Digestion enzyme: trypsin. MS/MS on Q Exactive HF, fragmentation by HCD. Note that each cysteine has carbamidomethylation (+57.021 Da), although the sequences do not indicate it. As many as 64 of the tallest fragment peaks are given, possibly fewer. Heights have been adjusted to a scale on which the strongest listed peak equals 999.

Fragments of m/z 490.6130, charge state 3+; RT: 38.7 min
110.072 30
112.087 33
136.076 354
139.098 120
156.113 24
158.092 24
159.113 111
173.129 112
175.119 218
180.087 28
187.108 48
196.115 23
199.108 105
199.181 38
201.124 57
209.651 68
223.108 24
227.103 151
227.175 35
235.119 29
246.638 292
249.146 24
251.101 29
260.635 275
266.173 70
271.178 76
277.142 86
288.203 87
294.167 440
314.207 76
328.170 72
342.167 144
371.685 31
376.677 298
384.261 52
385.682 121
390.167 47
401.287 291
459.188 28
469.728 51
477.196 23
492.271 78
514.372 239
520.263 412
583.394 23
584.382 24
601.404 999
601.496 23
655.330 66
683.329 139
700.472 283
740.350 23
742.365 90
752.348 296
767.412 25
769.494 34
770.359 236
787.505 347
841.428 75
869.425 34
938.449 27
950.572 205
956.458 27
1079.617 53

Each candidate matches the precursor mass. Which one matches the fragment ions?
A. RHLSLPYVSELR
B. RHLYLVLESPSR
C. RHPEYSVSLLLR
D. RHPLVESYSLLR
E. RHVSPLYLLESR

Answer: C
b and y ion matches: 3 for A, 2 for B, 19 for C, 6 for D and 3 for E.

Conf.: confident, 99%
Matched peaks: Imm-H 110.072, Imm-R-17 112.087, Imm-Y 136.076, y1-17 158.092, int SL-28 173.129, y1 175.119, b3-18^2 187.108, b3^2 196.115, int PE-28 199.108, int LL-28 199.181, int SL 201.124, int YS-28 223.108, int PE 227.103, int LL 227.175, int HP 235.119, int YS 251.101, b4^2 260.635, a2 266.173, y2-17 271.178, b2-17 277.142, y2 288.203, b2 294.167, int SLL 314.207, b5^2 342.167, b6-18^2 376.677, y3-17 384.261, b6^2 385.682, int PEY 390.167, y3 401.287, b8-18^2 469.728, int PEYS 477.196, a4 492.271, y4 514.372, b4 520.263, y5-18 583.394, y5-17 584.382, y5 601.404, a5 655.330, b5 683.329, y6 700.472, a6 742.365, b6-18 752.348, y7-18 769.494, b6 770.359, y7 787.505, a7 841.428, b7 869.425, b8-18 938.449, y8 950.572, b8 956.458, y9 1079.617